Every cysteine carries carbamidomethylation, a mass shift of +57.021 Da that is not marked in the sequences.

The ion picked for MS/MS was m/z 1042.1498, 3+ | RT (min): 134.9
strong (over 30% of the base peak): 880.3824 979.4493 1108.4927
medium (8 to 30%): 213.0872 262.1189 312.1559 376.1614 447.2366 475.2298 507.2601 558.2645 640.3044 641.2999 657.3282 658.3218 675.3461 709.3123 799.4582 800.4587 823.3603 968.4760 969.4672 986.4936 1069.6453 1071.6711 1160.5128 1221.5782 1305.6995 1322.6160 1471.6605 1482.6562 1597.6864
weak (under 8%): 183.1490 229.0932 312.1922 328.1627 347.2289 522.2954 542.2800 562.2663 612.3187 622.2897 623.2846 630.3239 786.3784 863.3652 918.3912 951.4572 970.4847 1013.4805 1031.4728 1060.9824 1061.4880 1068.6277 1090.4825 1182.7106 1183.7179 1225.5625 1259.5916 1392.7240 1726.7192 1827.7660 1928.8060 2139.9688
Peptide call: FNNVSLPDVPLTTEDCTLEVGNSDCSLK
Assignment confidence: confident
Calculated mass: 3123.4376 Da | Mass error: -3.2 ppm | Explained intensity: 73% | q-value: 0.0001 | Protein match: Uncharacterized protein aq_1439 (aq_1439, O67428) | Organism: Aquifex aeolicus | Residues the ladder does not order: F1-N2, P7-V9, P10-L11, S26-K28
Peak assignments:
880.3824	y8
979.4493	y9
1108.4927	y10
658.3218	b6-NH3
675.3461	b6
657.3282	b6-H2O
376.1614	b3
1221.5782	y11
823.3603	y7
507.2601	y4
968.4760	b9-H2O
262.1189	b2
969.4672	b9-NH3
312.1559	PDV internal
475.2298	b4
986.4936	b9
709.3123	y6
1322.6160	y12
213.0872	PD internal
447.2366	a4
1597.6864	y14
1482.6562	y13
1225.5625	y22²⁺
622.2897	y5
1061.4880	y19-H2O²⁺ M+1
1726.7192	y15
1090.4825	y10-H2O
328.1627	NNV internal
562.2663	b5
863.3652	y8-NH3
1827.7660	y16
522.2954	PDVPL internal
312.1922	PLT internal
347.2289	y3
1060.9824	y19-H2O²⁺
542.2800	PLTTE internal
229.0932	NN internal
1928.8060	y17

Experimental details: The sample comes from Aquifex aeolicus. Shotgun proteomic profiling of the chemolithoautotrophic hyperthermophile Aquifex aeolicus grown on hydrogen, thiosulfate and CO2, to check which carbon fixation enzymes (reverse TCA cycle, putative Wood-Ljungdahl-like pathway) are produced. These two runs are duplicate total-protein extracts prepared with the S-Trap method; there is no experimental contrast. Experimental condition: strain: VF5; material: cells; medium: SME mineral medium with thiosulfate under H2/CO2; time: late exponential phase; extract: total protein extract (5% SDS), S-Trap digestion. enzyme=trypsin. Instrument and fragmentation method: Q Exactive, HCD.